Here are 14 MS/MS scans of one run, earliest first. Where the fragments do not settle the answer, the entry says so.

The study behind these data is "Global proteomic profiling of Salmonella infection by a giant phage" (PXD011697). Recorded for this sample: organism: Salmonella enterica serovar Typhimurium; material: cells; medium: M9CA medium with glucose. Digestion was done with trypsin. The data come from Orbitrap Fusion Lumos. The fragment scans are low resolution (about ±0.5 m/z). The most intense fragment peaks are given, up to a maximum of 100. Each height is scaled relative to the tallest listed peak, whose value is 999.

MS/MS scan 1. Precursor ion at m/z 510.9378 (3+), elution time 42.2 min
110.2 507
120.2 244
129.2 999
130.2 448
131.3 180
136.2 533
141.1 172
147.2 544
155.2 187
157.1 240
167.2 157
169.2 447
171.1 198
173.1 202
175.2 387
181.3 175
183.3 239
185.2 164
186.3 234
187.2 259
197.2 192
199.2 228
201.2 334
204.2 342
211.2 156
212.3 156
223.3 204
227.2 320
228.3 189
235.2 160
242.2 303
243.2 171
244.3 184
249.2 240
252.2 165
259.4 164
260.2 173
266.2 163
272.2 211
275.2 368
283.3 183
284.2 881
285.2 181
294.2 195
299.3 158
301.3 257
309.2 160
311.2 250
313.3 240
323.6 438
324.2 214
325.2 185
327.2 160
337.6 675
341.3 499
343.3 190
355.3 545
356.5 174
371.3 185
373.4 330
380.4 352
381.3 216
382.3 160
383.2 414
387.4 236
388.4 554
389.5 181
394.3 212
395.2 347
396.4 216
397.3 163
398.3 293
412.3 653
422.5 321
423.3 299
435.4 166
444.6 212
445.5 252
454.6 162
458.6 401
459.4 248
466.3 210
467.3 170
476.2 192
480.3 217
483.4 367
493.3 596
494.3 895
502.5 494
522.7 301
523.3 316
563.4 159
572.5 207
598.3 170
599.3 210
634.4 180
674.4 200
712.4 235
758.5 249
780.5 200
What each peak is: 147.2 is y1+ +K; 204.2 is y2+ +G; 275.2 is y3+ +A; 388.4 is y4+ +I; 758.5 is y8+; 157.1 is b2+ +GV; 294.2 is b3+ +H; 480.3 is b5+ +EG; 674.4 is b6+ +H(cam); 387.4 is b7++ +V; 458.6 is b9++ +AA; 572.5 is b11++ +EV; 129.2 is a2+ or y1-H2O+; 110.2 is immonium H; 389.5 is y4+ isotope
Peptide call: GVHEGH(cam)VAAEVIAGK (confidence 0.80) or GVH(cam)EGHVAAEVIAGK (confidence 0.05)
Same sequence; the site is what is uncertain.

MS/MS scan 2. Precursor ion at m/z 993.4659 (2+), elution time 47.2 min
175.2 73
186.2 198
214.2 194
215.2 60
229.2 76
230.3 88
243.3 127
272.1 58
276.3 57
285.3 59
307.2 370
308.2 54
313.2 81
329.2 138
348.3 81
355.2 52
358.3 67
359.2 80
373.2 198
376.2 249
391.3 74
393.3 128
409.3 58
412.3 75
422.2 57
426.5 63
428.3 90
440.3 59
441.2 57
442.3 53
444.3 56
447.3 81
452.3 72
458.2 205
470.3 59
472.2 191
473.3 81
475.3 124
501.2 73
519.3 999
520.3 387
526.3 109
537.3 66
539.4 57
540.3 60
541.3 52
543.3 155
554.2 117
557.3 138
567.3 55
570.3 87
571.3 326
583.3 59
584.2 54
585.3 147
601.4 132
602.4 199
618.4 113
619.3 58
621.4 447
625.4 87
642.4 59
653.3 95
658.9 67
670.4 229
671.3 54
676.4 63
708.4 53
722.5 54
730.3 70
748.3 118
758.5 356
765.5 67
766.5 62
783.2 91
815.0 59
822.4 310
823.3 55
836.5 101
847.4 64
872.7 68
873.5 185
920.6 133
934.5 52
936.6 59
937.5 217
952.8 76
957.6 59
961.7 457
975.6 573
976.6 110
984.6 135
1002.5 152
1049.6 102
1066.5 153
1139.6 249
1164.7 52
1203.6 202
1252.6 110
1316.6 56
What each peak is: 175.2 is y1+ +R; 276.3 is y2+ +T; 537.3 is y4+ +NM(ox); 822.4 is y7+ +GVE; 937.5 is y8+ +N(deam); 1066.5 is y9+ +E; 1203.6 is y10+ +H; 1316.6 is y11+ +I; 658.9 is y11++; 708.4 is y12++ +V; 815.0 is y14++ +NV; 243.3 is b2+ +IE; 358.3 is b3+ +D; 472.2 is b4+ +N; 571.3 is b5+ +V; 670.4 is b6+ +V; 920.6 is b8+ +IH; 1049.6 is b9+ +E; 1164.7 is b10+ +N(deam); 519.3 is y4-H2O+; 748.3 is y6-NH3+; 554.2 is b5-NH3+; 653.3 is b6-NH3+; 444.3 is a4+; 543.3 is a5+; 642.4 is a6+; 602.4 is y10++ or b11-H2O++; 984.6 is precursor-H2O++; 473.3 is b4+ isotope; 520.3 is y4-H2O+ isotope; 671.3 is b6+ isotope; 823.3 is y7+ isotope
Peptide call: IEDNVVIHEN(deam)GVENM(ox)TR (confidence 0.98)
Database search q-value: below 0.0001

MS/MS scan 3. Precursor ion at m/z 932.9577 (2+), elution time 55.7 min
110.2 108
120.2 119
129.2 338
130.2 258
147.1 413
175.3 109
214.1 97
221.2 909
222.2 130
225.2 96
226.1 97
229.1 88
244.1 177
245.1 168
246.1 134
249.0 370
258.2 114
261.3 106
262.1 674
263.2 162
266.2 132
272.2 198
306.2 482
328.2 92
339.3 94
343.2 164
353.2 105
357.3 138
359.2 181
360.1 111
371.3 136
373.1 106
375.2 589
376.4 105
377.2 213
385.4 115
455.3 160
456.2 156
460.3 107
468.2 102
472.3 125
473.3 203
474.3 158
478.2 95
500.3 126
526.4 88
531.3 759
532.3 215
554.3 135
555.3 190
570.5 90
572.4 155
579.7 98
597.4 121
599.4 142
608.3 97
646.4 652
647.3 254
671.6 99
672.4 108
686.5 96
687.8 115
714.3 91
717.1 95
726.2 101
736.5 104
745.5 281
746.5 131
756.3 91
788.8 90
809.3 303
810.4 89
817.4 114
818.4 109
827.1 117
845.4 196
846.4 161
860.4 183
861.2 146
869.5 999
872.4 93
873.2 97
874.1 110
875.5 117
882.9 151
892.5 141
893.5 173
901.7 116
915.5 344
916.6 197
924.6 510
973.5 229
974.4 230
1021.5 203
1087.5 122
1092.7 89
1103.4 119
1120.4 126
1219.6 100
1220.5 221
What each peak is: 147.1 is y1+ +K; 262.1 is y2+ +D; 375.2 is y3+ +L; 474.3 is y4+ +V; 531.3 is y5+ +G; 646.4 is y6+ +N(deam); 745.5 is y7+ +V; 892.5 is y8+ +F; 809.3 is y15++; 249.0 is b2+ +TF; 306.2 is b3+ +G; 377.2 is b4+ +A; 845.4 is b8+; 973.5 is b9+ +K; 1219.6 is b11+ +FV; 129.2 is y1-H2O+; 244.1 is y2-H2O+; 357.3 is y3-H2O+; 359.2 is b4-H2O+; 221.2 is a2+; 478.2 is a5+; 110.2 is immonium H; 120.2 is immonium F; 376.4 is y3+ isotope; 532.3 is y5+ isotope; 647.3 is y6+ isotope; 746.5 is y7+ isotope
Peptide call: TFGAEDSHKFVN(deam)GVLDK (confidence 0.98)
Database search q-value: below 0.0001

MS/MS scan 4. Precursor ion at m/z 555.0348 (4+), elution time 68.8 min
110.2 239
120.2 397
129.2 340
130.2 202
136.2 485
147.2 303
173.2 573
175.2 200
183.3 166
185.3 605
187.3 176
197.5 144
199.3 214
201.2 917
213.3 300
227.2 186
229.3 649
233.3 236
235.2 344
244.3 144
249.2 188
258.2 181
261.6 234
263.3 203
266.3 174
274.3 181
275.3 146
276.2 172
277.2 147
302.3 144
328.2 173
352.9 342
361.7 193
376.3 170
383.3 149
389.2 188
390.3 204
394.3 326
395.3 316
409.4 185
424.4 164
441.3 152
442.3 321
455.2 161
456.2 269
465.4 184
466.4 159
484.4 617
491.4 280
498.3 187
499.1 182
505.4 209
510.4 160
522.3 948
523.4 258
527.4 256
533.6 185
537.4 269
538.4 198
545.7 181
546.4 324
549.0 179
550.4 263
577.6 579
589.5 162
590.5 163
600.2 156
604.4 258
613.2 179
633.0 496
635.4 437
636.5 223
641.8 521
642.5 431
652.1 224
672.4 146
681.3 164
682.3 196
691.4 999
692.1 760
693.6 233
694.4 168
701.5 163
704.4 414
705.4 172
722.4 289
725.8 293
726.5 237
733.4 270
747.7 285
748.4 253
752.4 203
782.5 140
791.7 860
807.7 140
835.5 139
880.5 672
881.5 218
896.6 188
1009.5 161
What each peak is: 147.2 is y1+ +K; 276.2 is y2+ +E; 389.2 is y3+ +L; 589.5 is y5+ +AE; 752.4 is y6+ +Y; 880.5 is y7+ +K; 577.6 is y10++ +SAD; 641.8 is y11++ +E; 691.4 is y12++ +V; 791.7 is y14++ +SL; 266.3 is b2+ +HQ; 394.3 is b3+ +Q; 465.4 is b4+ +A; 233.3 is b4++; 522.3 is b5+ +G; 635.4 is b6+ +L; 722.4 is b7+ +S; 835.5 is b8+ +L; 129.2 is y1-H2O+; 258.2 is y2-H2O+; 249.2 is b2-NH3+; 704.4 is b7-H2O+; 110.2 is immonium H; 136.2 is immonium Y; 523.4 is b5+ isotope; 636.5 is b6+ isotope; 705.4 is b7-H2O+ isotope; 881.5 is y7+ isotope
Peptide call: HQQAGLSLVESADKYAELEK as its M+1 isotope (confidence 0.99)
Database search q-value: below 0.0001

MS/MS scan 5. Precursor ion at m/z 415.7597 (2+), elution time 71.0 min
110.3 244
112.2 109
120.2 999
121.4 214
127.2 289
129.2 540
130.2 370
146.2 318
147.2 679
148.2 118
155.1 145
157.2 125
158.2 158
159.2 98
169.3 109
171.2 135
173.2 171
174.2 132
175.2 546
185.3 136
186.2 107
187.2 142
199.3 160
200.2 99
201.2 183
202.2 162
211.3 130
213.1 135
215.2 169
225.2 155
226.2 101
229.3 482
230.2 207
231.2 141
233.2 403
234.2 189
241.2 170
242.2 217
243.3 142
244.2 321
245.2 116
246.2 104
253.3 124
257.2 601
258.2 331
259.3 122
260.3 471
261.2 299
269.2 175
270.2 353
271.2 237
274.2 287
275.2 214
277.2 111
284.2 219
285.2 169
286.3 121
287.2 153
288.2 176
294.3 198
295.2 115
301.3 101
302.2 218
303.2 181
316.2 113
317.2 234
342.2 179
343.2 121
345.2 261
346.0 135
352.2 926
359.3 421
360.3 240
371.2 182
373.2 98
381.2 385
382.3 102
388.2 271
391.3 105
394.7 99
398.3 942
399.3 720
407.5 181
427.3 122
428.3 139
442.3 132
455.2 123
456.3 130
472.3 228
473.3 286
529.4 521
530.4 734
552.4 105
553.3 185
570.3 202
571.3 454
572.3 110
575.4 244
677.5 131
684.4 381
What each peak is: 147.2 is y1+ +K; 260.3 is y2+ +L; 529.4 is y5+ +GLV; 155.1 is b1+ +(+26)-Q; 302.2 is b2+ +F; 571.3 is b5+ +GLV; 684.4 is b6+ +L; 284.2 is b2-H2O+; 553.3 is b5-H2O+; 127.2 is a1+; 274.2 is a2+; 342.2 is b3-NH3+ or y3-NH3+; 359.3 is y3+ or b3+; 472.3 is y4+ or b4+; 120.2 is immonium F; 572.3 is b5+ isotope
Peptide call: (+26)-QFGLVLK (confidence 0.90)
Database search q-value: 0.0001

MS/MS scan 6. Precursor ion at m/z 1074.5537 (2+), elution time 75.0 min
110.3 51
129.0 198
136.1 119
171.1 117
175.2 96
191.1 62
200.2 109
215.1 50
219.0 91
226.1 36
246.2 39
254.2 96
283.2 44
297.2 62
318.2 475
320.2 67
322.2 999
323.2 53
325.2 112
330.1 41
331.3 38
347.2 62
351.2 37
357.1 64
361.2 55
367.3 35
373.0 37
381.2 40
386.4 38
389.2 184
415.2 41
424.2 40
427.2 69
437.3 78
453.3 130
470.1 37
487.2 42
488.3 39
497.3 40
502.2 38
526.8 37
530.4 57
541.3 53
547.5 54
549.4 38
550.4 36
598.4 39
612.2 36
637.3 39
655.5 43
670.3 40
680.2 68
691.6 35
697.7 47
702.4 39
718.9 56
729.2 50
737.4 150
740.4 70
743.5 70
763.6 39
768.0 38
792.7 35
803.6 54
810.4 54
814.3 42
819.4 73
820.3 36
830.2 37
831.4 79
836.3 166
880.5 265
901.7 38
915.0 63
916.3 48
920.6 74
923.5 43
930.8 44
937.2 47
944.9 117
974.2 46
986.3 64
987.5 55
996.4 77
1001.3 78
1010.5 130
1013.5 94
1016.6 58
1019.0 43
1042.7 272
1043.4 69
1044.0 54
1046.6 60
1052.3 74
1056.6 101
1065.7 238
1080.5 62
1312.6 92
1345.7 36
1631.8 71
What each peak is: 175.2 is y1+ +R; 322.2 is y2+ +F; 437.3 is y3+ +N(deam); 819.4 is y7+; 920.6 is y8+ +T; 768.0 is y14++; 1631.8 is y15+ +P; 880.5 is y16++ +K; 171.1 is b2+ +GL; 318.2 is b3+ +M(ox); 389.2 is b4+ +A; 1345.7 is y12-NH3+; 1312.6 is b13-NH3+; 361.2 is a4+; 1065.7 is precursor-H2O++; 820.3 is y7+ isotope
Peptide call: GLM(ox)AKPDGSIIETPITAN(deam)FR (confidence 0.98)
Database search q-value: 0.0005

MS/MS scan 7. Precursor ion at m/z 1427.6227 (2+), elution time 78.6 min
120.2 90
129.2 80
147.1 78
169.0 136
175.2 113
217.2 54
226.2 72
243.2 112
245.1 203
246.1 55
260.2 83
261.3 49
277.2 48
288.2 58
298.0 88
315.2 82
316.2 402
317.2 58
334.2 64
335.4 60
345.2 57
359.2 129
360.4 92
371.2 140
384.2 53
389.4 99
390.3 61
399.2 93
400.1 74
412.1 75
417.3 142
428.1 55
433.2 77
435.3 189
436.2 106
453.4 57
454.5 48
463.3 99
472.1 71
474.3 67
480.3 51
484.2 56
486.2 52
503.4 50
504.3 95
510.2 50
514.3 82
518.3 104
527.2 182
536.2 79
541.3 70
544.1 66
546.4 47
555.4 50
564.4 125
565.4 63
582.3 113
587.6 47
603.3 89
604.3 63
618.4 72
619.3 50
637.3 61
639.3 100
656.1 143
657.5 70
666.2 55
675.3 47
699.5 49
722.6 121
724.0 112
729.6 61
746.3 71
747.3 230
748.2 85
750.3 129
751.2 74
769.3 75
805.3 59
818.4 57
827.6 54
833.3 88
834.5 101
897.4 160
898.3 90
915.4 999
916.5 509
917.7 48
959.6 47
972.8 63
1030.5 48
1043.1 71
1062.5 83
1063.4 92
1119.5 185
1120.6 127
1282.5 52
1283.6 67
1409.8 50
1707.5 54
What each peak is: 147.1 is y1+ +K; 260.2 is y2+ +L; 504.3 is y4+ +DE; 618.4 is y5+ +N; 747.3 is y6+ +E; 818.4 is y7+ +A; 915.4 is y8+ +P; 1062.5 is y9+ +F; 1119.5 is y10+ +G; 1282.5 is y11+ +Y; 245.1 is b2+ +FP; 316.2 is b3+ +A; 463.3 is b4+ +F; 564.4 is b5+ +T; 750.3 is b7+ +GE; 897.4 is b8+ +M(ox); 243.2 is y2-NH3+; 371.2 is y3-H2O+; 486.2 is y4-H2O+; 298.0 is b3-H2O+; 603.3 is b6-H2O+; 217.2 is a2+; 288.2 is a3+; 435.3 is a4+; 536.2 is a5+; 565.4 is b5+ isotope; 748.2 is y6+ isotope; 751.2 is b7+ isotope; 898.3 is b8+ isotope; 916.5 is y8+ isotope; 1120.6 is y10+ isotope
Peptide call: FPAFTGEM(ox)PNGDQYYGFPAENDELK as its M+1 isotope (confidence 0.95)
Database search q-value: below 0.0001

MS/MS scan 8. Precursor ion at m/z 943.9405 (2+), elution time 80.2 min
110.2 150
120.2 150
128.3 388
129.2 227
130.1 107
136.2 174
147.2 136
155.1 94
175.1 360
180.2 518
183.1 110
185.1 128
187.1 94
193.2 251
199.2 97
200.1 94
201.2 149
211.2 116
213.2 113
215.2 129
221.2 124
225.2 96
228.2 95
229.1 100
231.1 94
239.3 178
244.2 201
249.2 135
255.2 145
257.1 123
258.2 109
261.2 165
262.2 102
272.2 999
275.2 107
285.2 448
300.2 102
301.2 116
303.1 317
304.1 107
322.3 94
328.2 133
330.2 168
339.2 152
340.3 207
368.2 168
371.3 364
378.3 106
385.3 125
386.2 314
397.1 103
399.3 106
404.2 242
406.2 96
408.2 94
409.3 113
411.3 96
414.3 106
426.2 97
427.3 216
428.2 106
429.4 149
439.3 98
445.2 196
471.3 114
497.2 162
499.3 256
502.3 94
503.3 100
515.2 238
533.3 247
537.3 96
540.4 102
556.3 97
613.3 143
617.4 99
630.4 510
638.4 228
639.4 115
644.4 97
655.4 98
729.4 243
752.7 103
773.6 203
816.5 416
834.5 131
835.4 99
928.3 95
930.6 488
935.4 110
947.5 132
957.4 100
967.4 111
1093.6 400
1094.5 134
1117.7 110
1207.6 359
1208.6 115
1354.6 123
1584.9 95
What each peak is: 175.1 is y1+ +R; 272.2 is y2+ +P; 371.3 is y3+ +V; 499.3 is y4+ +Q; 630.4 is y5+ +M; 729.4 is y6+ +V; 816.5 is y7+ +S; 930.6 is y8+ +N; 1093.6 is y9+ +Y; 1207.6 is y10+ +N; 1354.6 is y11+ +F; 303.1 is b2+ +(ac)-LM(ox); 404.2 is b3+ +T; 533.3 is b4+ +E; 957.4 is b7+ +FNY; 255.2 is y2-NH3+; 613.3 is y5-NH3+; 285.2 is b2-H2O+; 386.2 is b3-H2O+; 515.2 is b4-H2O+; 128.3 is a1+; 275.2 is a2+; 120.2 is immonium F; 136.2 is immonium Y; 1094.5 is y9+ isotope; 1208.6 is y10+ isotope
Peptide call: (ac)-LM(ox)TEFNYNSVMQVPR (confidence 0.85)
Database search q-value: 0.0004

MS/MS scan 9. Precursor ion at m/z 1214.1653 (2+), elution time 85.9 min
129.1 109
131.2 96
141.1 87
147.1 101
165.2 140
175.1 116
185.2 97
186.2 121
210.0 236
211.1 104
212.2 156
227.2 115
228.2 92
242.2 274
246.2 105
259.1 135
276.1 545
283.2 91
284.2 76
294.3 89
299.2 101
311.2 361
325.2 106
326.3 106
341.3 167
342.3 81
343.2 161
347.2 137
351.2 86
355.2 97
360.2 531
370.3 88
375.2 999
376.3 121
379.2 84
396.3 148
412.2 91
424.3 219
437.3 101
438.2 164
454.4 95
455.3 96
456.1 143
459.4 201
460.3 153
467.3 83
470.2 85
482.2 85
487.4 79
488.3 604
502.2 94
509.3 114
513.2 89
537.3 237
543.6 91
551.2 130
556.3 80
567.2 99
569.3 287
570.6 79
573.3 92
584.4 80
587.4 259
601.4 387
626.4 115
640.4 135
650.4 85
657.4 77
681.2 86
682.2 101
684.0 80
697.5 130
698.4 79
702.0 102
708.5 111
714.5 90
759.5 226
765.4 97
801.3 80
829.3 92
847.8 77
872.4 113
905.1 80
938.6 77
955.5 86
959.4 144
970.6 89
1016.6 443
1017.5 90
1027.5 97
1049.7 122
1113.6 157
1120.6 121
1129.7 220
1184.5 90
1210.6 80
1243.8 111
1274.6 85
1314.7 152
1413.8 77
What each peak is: 147.1 is y1+ +K; 246.2 is y2+ +V; 360.2 is y3+ +N; 459.4 is y4+ +V; 587.4 is y5+ +Q; 759.5 is y7+ +GD; 872.4 is y8+ +L; 959.4 is y9+ +S; 1016.6 is y10+ +G; 1129.7 is y11+ +L; 1243.8 is y12+ +N; 1314.7 is y13+ +A; 1413.8 is y14+ +V; 970.6 is y18++; 276.1 is b2+ +M(ox)Q; 375.2 is b3+ +V; 488.3 is b4+ +I; 601.4 is b5+ +L; 714.5 is b6+ +L; 1113.6 is b9+ +DK(cam)V; 129.1 is y1-H2O+; 343.2 is y3-NH3+; 259.1 is b2-NH3+; 584.4 is b5-NH3+; 697.5 is b6-NH3+; 347.2 is a3+; 573.3 is a5+; 376.3 is b3+ isotope; 1017.5 is y10+ isotope
Peptide call: M(ox)QVILLDK(cam)VANLGSLGDQVNVK (confidence 0.75)

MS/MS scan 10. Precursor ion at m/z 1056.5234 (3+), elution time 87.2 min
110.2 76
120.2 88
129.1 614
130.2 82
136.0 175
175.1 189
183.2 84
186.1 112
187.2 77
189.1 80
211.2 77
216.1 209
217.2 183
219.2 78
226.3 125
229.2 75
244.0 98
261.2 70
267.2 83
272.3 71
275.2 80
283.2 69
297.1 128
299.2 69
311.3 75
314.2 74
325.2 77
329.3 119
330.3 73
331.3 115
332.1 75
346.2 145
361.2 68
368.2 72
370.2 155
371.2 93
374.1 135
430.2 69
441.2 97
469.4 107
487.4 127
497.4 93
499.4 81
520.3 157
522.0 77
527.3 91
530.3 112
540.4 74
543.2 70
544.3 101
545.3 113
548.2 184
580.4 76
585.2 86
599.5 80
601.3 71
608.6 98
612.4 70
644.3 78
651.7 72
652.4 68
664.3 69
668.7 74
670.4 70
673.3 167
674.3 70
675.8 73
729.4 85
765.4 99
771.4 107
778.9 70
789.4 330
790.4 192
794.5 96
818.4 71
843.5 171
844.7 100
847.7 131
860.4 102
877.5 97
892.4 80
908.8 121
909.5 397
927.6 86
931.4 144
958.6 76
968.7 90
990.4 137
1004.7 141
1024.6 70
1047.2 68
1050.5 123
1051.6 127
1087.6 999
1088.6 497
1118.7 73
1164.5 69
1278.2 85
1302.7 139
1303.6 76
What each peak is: 175.1 is y1+ +R; 374.1 is y3+ +QA; 487.4 is y4+ +L; 673.3 is y6+ +GE; 843.5 is y8+ +GI; 1087.6 is y10+ +PF; 544.3 is y10++; 608.6 is y11++ +K; 1302.7 is y12+ +S; 847.7 is y15++ +DYL; 1004.7 is y19++; 1118.7 is y21++ +LD; 346.2 is b3+ +SEE; 548.2 is b5+ +SD; 789.4 is b7+ +KI; 860.4 is b8+ +A; 931.4 is b9+ +A; 580.4 is b11++ +LD; 644.3 is b13++ +AG; 229.2 is y2-NH3+; 771.4 is b7-H2O+; 189.1 is a2+; 1050.5 is precursor-H2O+++; 120.2 is immonium F; 136.0 is immonium Y; 674.3 is y6+ isotope; 790.4 is b7+ isotope; 844.7 is y8+ isotope; 1088.6 is y10+ isotope; 1303.6 is y12+ isotope
Peptide call: SEESDKIAALDAGADDYLSKPFGIGELQAR as its M+1 isotope (confidence 0.99)
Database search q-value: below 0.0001

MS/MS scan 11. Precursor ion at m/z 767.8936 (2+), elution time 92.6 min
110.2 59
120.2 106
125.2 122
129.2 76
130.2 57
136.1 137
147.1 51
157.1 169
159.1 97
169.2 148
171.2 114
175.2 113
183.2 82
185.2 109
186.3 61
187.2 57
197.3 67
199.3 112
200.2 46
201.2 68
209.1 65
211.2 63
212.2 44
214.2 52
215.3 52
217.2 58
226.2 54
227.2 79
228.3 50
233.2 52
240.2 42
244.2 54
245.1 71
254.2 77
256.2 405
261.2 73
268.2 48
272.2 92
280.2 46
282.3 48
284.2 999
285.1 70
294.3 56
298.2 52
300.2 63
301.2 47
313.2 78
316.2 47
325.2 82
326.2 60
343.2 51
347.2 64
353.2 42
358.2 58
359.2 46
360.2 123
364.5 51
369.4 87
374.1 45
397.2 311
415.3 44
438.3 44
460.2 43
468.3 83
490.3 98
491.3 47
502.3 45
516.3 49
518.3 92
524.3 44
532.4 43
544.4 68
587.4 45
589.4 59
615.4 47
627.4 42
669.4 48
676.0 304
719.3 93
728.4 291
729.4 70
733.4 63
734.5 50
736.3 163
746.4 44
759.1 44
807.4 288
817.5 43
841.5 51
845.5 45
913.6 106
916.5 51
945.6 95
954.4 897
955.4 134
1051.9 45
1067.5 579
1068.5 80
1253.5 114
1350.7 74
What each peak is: 175.2 is y1+ +R; 518.3 is y4+ +TQN; 736.3 is y5+ +W(diox); 807.4 is y6+ +A; 954.4 is y7+ +F; 1067.5 is y8+ +I; 1253.5 is y9+ +W; 1350.7 is y10+ +P; 676.0 is y10++; 185.2 is b2+ +AI; 282.3 is b3+ +P; 468.3 is b4+ +W; 728.4 is b6+ +IF; 719.3 is y5-NH3+; 254.2 is a3+; 157.1 is a2+ or y1-H2O+; 120.2 is immonium F; 159.1 is immonium W; 729.4 is b6+ isotope; 955.4 is y7+ isotope; 1068.5 is y8+ isotope
Peptide call: AIPWIFAW(diox)TQNR (confidence 0.90)
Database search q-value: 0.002

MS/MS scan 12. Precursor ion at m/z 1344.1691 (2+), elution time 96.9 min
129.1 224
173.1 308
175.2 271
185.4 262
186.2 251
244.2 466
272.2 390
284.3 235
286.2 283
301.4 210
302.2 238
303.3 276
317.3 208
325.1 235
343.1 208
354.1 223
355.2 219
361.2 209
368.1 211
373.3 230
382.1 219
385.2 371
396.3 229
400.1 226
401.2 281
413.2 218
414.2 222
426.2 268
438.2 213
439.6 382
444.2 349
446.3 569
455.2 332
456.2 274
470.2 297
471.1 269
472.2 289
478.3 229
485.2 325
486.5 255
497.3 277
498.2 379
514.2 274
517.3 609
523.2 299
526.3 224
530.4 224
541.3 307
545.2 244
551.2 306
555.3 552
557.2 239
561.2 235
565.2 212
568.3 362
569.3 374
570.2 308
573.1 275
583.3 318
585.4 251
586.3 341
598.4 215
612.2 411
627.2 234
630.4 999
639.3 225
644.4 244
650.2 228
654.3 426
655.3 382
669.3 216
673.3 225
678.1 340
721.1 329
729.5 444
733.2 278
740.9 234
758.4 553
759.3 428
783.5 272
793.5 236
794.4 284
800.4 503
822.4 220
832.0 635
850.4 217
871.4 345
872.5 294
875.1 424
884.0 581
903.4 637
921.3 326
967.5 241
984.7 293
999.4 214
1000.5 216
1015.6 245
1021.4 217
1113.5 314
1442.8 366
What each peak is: 317.3 is y3+ +AVK; 446.3 is y4+ +E; 517.3 is y5+ +A; 630.4 is y6+ +I; 729.5 is y7+ +V; 800.4 is y8+ +A; 984.7 is y10+ +AL; 1442.8 is y15+; 884.0 is y18++ +PNL; 173.1 is b2+ +TA; 272.2 is b3+ +V; 444.2 is b5+ +GD; 850.4 is b9+; 921.3 is b10+ +A; 129.1 is y1-H2O+; 426.2 is b5-H2O+; 555.3 is b6-H2O+; 612.2 is b7-H2O+; 669.3 is b8-H2O+; 903.4 is b10-H2O+; 1000.5 is b11-H2O+; 244.2 is a3+; 822.4 is a9+
Peptide call: TAVGDEGGYAPNLGSNAEALAVIAEAVK (confidence 0.90)
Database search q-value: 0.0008; Termini: one end was not made by the enzyme

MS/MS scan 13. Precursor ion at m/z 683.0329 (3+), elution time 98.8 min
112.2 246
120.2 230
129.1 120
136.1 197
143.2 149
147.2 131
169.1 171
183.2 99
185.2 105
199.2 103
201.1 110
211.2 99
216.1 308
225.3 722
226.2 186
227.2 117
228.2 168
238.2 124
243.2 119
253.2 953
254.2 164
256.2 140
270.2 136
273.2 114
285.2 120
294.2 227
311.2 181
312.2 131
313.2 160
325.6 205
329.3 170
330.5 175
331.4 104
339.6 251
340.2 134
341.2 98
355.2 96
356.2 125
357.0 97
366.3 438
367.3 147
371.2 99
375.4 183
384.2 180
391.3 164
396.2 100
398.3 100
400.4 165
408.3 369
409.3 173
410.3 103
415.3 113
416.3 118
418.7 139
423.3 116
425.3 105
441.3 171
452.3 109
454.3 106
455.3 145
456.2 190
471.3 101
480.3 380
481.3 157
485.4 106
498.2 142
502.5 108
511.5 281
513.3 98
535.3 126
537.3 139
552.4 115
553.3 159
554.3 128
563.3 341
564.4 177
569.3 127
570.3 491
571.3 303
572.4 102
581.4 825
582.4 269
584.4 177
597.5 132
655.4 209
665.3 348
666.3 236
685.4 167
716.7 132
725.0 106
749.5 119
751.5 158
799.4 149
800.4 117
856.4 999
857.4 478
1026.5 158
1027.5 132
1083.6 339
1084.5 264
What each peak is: 147.2 is y1+ +K; 294.2 is y2+ +F; 408.3 is y3+ +N; 571.3 is y4+ +Y; 799.4 is y6+ +DL; 856.4 is y7+ +G; 1026.5 is y9+ +GI; 1083.6 is y10+ +G; 685.4 is y13++ +ASQ; 253.2 is b2+ +(+26)-IL; 366.3 is b3+ +I; 480.3 is b4+ +N; 581.4 is b5+ +T; 749.5 is b7+ +PA; 511.5 is b10++ +SQG; 129.1 is y1-H2O+; 391.3 is y3-NH3+; 553.3 is y4-H2O+; 563.3 is b5-H2O+; 225.3 is a2+; 120.2 is immonium F; 136.1 is immonium Y; 367.3 is b3+ isotope; 481.3 is b4+ isotope; 572.4 is y4+ isotope; 582.4 is b5+ isotope; 857.4 is y7+ isotope; 1084.5 is y10+ isotope
Peptide call: (+26)-ILINTPASQGGIGDLYNFK (confidence 0.90)
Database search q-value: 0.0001

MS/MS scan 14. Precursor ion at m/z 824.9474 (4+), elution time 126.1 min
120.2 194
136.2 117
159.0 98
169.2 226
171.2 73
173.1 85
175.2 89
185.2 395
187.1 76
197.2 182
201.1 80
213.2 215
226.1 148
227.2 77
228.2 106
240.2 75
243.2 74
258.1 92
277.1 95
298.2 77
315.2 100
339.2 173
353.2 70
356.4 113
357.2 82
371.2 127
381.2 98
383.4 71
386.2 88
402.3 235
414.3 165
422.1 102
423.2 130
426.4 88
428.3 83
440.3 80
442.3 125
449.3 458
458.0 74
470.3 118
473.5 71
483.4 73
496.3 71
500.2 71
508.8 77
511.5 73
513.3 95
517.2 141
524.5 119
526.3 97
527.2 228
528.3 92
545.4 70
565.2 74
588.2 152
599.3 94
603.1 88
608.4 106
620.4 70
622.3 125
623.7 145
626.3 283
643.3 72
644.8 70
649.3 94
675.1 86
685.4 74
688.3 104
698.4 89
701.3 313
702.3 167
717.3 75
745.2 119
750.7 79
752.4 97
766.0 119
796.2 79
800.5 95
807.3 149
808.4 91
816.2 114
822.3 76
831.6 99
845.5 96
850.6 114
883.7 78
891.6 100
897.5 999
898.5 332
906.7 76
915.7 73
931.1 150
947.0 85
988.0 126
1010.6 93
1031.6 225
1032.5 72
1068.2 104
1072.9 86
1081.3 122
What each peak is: nothing assigned
Peptide call: unassigned